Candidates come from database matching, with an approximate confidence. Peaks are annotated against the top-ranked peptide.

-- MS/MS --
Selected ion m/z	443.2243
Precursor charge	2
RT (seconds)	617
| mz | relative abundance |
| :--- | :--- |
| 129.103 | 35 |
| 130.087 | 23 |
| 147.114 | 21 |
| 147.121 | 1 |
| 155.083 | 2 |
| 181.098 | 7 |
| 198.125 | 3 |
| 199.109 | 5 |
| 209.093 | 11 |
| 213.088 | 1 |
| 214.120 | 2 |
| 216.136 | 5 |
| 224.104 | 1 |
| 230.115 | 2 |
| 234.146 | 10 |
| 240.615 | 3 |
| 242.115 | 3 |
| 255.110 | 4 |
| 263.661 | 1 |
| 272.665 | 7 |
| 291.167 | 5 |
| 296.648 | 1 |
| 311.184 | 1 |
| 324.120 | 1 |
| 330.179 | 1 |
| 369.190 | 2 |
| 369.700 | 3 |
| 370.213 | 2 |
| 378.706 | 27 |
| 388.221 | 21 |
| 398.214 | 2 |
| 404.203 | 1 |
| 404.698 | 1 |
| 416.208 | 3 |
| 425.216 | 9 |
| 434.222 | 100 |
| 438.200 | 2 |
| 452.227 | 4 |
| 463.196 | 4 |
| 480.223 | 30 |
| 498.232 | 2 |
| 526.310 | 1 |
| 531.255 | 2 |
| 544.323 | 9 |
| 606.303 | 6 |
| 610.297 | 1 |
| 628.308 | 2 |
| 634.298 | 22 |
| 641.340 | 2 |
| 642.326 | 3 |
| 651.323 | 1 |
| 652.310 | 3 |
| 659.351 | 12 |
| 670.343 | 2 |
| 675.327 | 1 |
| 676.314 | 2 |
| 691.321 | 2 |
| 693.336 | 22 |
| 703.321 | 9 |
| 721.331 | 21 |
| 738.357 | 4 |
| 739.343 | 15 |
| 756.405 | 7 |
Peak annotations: 129.103 y1-H2O; 130.087 y1-NH3; 147.114 y1; 155.083 PG internal; 199.109 a2; 209.093 b2-H2O; 213.088 PD internal; 216.136 y2-H2O; 224.104 PGS-H2O internal; 234.146 y2; 240.615 b4-H2O(2+); 242.115 PGS internal; 263.661 y5-H2O(2+); 272.665 y5(2+); 291.167 y3; 311.184 RPG internal; 324.120 b3-H2O; 330.179 y6(2+); 369.190 PDR internal; 369.700 y7-H2O(2+); 370.213 y4-H2O; 378.706 y7(2+); 388.221 y4; 398.214 RPGS internal; 434.222 parent-H2O(2+); 480.223 b4-H2O; 498.232 b4; 526.310 y5-H2O; 544.323 y5; 610.297 PDRPGS internal; 634.298 b6-H2O; 641.340 y6-H2O; 642.326 y6-NH3; 652.310 b6; 659.351 y6; 721.331 b7-H2O; 739.343 b7; 756.405 y7
Best candidate: EPDRPGSK
Confidence in the match: 99%
Calculated monoisotopic mass: 884.4352 Da; Matched intensity: 82%; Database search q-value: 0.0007; Protein match: 60S ribosomal protein L3 (LOC113506956, A0A7E5WYP5); Protein positions: 59-66; Taxon: Trichoplusia ni

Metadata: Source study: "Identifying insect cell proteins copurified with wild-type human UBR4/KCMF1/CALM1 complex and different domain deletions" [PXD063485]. Sample from Trichoplusia ni. Experimental condition: strain: High Five cells; material: purified recombinant human UBR4/KCMF1/CALM1 complex with copurified insect proteins; extract: HisTrap affinity and size-exclusion purification. Digested with trypsin. MS2 spectra: HCD, acquired on Orbitrap Exploris 480.